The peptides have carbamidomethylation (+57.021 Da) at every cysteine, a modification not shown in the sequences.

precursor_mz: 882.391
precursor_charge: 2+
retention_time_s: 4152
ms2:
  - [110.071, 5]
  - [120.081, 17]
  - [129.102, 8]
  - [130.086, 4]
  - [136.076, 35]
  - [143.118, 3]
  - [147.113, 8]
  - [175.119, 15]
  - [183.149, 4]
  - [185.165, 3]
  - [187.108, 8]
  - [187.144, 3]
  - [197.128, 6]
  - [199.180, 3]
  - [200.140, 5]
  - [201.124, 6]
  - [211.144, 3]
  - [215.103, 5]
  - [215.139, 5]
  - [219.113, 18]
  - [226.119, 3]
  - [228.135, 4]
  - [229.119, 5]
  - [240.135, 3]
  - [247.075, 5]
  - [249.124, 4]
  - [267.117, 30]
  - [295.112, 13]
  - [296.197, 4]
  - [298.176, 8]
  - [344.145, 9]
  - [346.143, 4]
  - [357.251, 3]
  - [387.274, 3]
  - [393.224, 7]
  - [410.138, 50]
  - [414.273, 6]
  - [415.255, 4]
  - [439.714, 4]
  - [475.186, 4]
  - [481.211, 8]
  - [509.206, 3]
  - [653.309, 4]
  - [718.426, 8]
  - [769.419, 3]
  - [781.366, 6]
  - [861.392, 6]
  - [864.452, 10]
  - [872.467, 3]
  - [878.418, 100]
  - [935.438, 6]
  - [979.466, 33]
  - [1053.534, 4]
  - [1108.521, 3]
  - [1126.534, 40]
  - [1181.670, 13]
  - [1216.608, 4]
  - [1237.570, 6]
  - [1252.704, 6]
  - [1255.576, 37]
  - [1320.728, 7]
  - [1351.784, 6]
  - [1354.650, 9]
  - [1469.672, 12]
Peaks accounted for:
175.119: y1 +R
393.224: y3 +AF
653.309: y5 +ME
781.366: y7 +GA
878.418: y8 +P
439.714: y8 2+
979.466: y9 +T
1126.534: y10 +F
1255.576: y11 +E
1354.650: y12 +V
1469.672: y13 +D
295.112: b2 +YM
410.138: b3 +D
509.206: b4 +V
861.392: y8-NH3
1108.521: y10-H2O
1237.570: y11-H2O
267.117: a2
481.211: a4
187.108: DV-CO internal
201.124: VE-CO internal
215.103: DV internal
219.113: AF internal
226.119: PGA internal
229.119: VE internal
247.075: MD internal
249.124: FT internal
344.145: DVE internal
346.143: MDV internal
475.186: MDVE internal
120.081: immonium F
136.076: immonium Y
ID: YMDVEFTPGAMEAFR - 99%
Elemental formula: C79H114N18O24S2
Calculated mass: 1762.7695 Da
Backbone bonds with an ion: 10 of 14
Neutral mass: 1762.767 Da
Residues whose order the peaks leave open: Y1-M2, G9-A10, M11-E12, A13-F14

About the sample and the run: Digestion was done with trypsin. Spectra were acquired by HCD fragmentation; the instrument was Orbitrap Exploris 480.